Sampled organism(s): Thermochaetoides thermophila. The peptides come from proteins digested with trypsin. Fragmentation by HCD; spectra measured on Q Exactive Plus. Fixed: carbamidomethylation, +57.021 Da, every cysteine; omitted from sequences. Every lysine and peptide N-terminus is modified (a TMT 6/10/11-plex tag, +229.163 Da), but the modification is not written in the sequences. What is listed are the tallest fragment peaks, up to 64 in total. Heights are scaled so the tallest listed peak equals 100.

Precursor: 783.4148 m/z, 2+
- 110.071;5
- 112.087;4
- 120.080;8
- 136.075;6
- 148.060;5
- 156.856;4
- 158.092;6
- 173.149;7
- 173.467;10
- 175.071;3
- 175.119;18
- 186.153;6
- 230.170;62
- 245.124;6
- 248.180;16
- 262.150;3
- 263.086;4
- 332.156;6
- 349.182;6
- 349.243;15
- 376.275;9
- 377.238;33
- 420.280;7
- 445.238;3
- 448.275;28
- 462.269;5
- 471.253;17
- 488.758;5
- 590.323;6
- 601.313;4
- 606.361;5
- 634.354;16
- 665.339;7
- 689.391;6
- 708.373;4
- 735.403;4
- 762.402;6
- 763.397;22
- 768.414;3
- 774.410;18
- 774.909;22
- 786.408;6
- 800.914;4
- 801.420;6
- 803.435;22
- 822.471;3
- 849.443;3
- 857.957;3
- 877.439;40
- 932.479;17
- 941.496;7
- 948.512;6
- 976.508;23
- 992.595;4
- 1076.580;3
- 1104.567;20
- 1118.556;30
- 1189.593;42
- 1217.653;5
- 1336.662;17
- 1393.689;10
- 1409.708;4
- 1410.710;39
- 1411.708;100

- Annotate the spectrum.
  175.119 y(1) +R, 262.150 y(2) +S, 349.182 y(3) +S, 462.269 y(4) +L, 590.323 y(5) +Q, 689.391 y(6) +V, 803.435 y(7) +N, 932.479 y(8) +E, 1118.556 y(9) +W, 1189.593 y(10) +A, 377.238 b(1) +F, 448.275 b(2) +A, 634.354 b(3) +W, 763.397 b(4) +E, 877.439 b(5) +N, 976.508 b(6) +V, 1104.567 b(7) +Q, 1217.653 b(8) +L, 158.092 y(1)-17, 245.124 y(2)-17, 332.156 y(3)-17, 445.238 y(4)-17, 786.408 y(7)-17, 349.243 a(1), 420.280 a(2), 606.361 a(3), 735.403 a(4), 849.443 a(5), 948.512 a(6), 774.410 parent-18^2, 774.909 parent-17^2, 175.071 SS internal, 112.087 imm R-17, 120.080 imm F, 230.170 tag ion

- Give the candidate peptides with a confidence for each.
  1. FAWENVQLSSR (very high, 99%)

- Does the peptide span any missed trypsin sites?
  No site was missed.

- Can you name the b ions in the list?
  b1, b2, b3, b4, b5, b6, b7 and b8.

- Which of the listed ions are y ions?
  y1, y2, y3, y4, y5, y6, y7, y8, y9 and y10.